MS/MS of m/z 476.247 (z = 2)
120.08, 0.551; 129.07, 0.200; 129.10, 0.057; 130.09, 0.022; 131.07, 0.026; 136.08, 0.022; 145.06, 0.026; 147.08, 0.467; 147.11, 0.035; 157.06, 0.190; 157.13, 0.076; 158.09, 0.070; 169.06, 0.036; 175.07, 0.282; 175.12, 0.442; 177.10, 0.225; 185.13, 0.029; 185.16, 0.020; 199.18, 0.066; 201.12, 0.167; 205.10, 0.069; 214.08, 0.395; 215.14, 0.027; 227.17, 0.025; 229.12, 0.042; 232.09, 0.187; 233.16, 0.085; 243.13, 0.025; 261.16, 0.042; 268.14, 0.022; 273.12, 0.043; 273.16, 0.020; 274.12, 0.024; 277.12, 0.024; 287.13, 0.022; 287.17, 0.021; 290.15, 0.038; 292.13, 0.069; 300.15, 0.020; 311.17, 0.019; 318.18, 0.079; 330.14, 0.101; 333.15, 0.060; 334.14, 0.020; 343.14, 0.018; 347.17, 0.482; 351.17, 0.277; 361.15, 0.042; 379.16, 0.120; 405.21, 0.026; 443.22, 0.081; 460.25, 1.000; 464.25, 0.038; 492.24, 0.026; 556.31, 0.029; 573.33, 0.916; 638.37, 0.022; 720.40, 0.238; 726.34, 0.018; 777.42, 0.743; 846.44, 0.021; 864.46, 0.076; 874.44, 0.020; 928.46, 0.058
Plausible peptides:
1) SSGFIIGDR [very high]
Elemental formula: C41H66N12O14; Intensity explained: 87%; Termini: one end was not made by the enzyme
Ion assignments:
175.12,y1
290.15,y2
347.17,y3
460.25,y4
573.33,y5
287.17,y5²⁺
720.40,y6
777.42,y7
864.46,y8
175.07,b2
232.09,b3
379.16,b4
492.24,b5
158.09,y1-NH3
273.12,y2-NH3
330.14,y3-NH3
443.22,y4-NH3
556.31,y5-NH3
846.44,y8-H2O
157.06,b2-H2O
214.08,b3-H2O
361.15,b4-H2O
147.08,a2
351.17,a4
464.25,a5
145.06,int. SG
177.10,int. GF-CO
199.18,int. II-CO
205.10,int. GF
227.17,int. II
233.16,int. FI-CO
261.16,int. FI
274.12,int. SGF-H2O
292.13,int. SGF
318.18,int. GFI
405.21,int. SGFI
120.08,immonium F

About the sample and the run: Organism(s): Marchantia polymorpha. Digested with trypsin. MS/MS on Orbitrap Exploris 480, fragmentation by HCD.